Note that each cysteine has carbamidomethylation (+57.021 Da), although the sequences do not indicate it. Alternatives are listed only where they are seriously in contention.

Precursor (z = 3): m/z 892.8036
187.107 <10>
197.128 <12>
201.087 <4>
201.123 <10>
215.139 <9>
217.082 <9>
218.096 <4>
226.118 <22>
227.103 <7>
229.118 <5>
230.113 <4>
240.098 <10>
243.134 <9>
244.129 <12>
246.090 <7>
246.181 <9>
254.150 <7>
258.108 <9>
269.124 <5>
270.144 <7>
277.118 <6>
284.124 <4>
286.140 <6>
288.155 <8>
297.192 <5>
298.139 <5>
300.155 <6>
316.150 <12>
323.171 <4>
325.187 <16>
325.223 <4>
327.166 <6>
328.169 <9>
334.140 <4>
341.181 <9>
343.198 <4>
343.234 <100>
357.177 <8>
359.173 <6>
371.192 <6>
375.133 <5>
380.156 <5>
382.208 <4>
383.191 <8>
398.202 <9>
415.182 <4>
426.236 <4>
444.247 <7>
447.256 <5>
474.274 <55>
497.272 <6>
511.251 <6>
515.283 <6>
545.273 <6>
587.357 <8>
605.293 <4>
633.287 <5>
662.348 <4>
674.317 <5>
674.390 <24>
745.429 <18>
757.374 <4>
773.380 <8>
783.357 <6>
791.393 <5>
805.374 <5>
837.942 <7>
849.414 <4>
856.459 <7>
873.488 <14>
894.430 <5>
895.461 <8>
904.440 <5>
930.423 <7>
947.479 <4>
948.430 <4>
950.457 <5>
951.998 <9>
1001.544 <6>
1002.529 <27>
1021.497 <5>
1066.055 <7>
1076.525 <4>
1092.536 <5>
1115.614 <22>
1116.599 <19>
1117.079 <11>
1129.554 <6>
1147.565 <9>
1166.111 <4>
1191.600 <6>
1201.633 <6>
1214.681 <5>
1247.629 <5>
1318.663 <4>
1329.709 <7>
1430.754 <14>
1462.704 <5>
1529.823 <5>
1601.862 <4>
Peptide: GVSVTAFEGVEAVTDVLEQASIMPVK, secure
Modifications: none; Formula: C118H194N28O40S; Calculated mass: 2675.3728 Da; Matched intensity: 70%; Protein: FIST domain-containing protein (RIL182_02077, C7GDF7); Protein's organism: Roseburia intestinalis; Measured neutral mass: 2675.389 Da
Ion assignments: 246.18: y2 | 343.23: y3 | 474.27: y4 | 587.36: y5 | 674.39: y6 | 745.43: y7 | 873.49: y8 | 1002.53: y9 | 1115.61: y10 | 1214.68: y11 | 1329.71: y12 | 1430.75: y13 | 1529.82: y14 | 1117.08: y21²⁺ | 244.13: b3 | 343.20: b4 | 444.25: b5 | 515.28: b6 | 662.35: b7 | 791.39: b8 | 947.48: b10 | 1076.53: b11 | 1147.57: b12 | 1462.70: b15 | 325.22: y3-H2O | 856.46: y8-NH3 | 226.12: b3-H2O | 325.19: b4-H2O | 426.24: b5-H2O | 497.27: b6-H2O | 773.38: b8-H2O | 1129.55: b12-H2O | 187.11: internal-VS | 197.13: internal-PV | 201.09: internal-EA | 201.12: internal-VT | 215.14: internal-LE-CO | 217.08: internal-TD | 229.12: internal-VE | 230.11: internal-EQ-CO | 240.10: internal-EQ-H2O | 243.13: internal-LE | 258.11: internal-EQ | 270.14: internal-SVT-H2O | 277.12: internal-FE | 286.14: internal-EGV | 288.16: internal-SVT | 298.14: internal-VTD-H2O | 300.16: internal-VEA | 316.15: internal-VTD | 328.17: internal-MPV | 334.14: internal-FEG | 357.18: internal-GVEA | 371.19: internal-LEQ | 415.18: internal-EGVE

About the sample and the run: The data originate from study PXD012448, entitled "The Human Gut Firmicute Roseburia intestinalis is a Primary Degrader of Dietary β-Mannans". organism=Roseburia intestinalis L1-82. The study asks how the gut Firmicute Roseburia intestinalis degrades dietary β-mannans. Cultures grown on YCFA with glucose or acetylated galactoglucomannan (AcGGM) as sole carbon source were compared by label-free proteomics of gel-fractionated proteins. Sample details: strain: L1-82; genome: PRJNA30005; medium: YCFA with 0.5% glucose; time: mid-exponential phase. The protease used was trypsin. Peptides were fragmented with HCD and the spectra were recorded on Q Exactive.